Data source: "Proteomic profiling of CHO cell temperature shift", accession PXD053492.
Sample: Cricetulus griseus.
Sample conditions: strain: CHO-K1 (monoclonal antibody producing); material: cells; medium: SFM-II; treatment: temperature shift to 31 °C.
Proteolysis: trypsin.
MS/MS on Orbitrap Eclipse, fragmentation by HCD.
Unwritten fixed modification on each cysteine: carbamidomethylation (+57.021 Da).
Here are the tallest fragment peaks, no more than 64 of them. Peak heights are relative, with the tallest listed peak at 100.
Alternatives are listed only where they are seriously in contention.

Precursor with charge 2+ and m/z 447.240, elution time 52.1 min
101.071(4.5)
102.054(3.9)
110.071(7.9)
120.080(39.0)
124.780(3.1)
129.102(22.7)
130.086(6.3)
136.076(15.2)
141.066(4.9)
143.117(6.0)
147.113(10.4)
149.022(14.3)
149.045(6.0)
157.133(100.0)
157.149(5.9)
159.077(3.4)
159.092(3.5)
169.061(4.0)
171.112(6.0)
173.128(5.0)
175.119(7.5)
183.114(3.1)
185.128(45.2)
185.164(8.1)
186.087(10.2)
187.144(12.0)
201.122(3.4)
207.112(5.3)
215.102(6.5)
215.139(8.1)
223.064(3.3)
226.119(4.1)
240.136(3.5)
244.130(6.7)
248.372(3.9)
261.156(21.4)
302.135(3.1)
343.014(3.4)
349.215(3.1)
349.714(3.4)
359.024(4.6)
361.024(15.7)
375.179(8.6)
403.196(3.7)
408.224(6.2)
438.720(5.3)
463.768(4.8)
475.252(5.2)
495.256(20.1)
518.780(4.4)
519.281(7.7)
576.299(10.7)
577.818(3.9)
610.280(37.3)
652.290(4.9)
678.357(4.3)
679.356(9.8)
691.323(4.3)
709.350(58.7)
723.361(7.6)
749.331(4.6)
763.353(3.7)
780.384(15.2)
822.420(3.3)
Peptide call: ALVDSFNK
Estimated probability: 99%
Explained intensity: 55%; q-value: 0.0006; Protein match: protein disulfide-isomerase (Creld1, G3GX32); Residues: 51-58; Taxon: Cricetulus griseus
Ion assignments: 147.113 (y1) | 261.156 (y2) | 408.224 (y3) | 495.256 (y4) | 610.280 (y5) | 709.350 (y6) | 185.128 (b2) | 129.102 (y1-H2O) | 130.086 (y1-NH3) | 244.130 (y2-NH3) | 157.133 (a2) | 215.102 (internal VD) | 302.135 (internal VDS) | 120.080 (F immonium)